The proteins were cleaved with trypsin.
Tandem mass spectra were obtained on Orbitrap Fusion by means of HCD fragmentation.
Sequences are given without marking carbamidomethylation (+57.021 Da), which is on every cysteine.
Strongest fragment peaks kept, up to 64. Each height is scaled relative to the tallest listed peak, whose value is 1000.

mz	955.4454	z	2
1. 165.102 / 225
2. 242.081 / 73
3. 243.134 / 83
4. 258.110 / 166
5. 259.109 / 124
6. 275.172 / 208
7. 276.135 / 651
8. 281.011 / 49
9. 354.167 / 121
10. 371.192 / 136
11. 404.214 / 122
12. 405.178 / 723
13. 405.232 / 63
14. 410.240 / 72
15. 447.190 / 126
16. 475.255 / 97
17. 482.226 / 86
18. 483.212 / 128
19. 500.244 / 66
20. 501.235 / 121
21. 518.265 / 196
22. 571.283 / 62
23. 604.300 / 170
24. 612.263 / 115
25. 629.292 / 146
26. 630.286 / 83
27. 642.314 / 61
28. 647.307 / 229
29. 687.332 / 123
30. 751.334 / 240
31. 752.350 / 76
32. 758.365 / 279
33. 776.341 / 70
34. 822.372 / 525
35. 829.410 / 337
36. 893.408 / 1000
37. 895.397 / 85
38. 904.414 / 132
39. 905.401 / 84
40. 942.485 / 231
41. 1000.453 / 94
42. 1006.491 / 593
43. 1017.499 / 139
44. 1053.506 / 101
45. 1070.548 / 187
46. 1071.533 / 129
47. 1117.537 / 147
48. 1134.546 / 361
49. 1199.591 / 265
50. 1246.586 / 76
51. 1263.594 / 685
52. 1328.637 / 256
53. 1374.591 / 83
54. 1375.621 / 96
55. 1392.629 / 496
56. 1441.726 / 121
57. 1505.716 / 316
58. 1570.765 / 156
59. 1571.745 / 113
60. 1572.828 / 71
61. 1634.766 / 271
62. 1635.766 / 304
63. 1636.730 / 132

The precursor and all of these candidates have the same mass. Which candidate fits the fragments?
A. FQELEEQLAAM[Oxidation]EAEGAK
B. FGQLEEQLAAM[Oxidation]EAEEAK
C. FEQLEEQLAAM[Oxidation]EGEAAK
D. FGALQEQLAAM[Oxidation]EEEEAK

A, i.e. FQELEEQLAAM[Oxidation]EAEGAK.

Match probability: 99%
Peak labels: y3 275.172, y4 404.214, y5 475.255, y6 604.300, y7 751.334, y8 822.372, y9 893.408, y10 1006.491, y11 1134.546, y12 1263.594, y13 1392.629, y14 1505.716, y15 1634.766, b2 276.135, b3 405.178, b4 518.265, b5 647.307, b6 776.341, b7 904.414, b8 1017.499, y7-CH4SO 687.332, y9-CH4SO 829.410, y11-CH4SO 1070.548, y11-NH3 1117.537, y12-CH4SO 1199.591, y12-NH3 1246.586, y13-CH4SO 1328.637, y13-NH3 1375.621, y14-CH4SO 1441.726, y15-CH4SO 1570.765, b2-NH3 259.109, b4-H2O 500.244, b4-NH3 501.235, b5-H2O 629.292, b5-NH3 630.286, b8-NH3 1000.453, internal-EL 243.134, internal-QE 258.110, internal-QEL 371.192, y15 13C 1635.766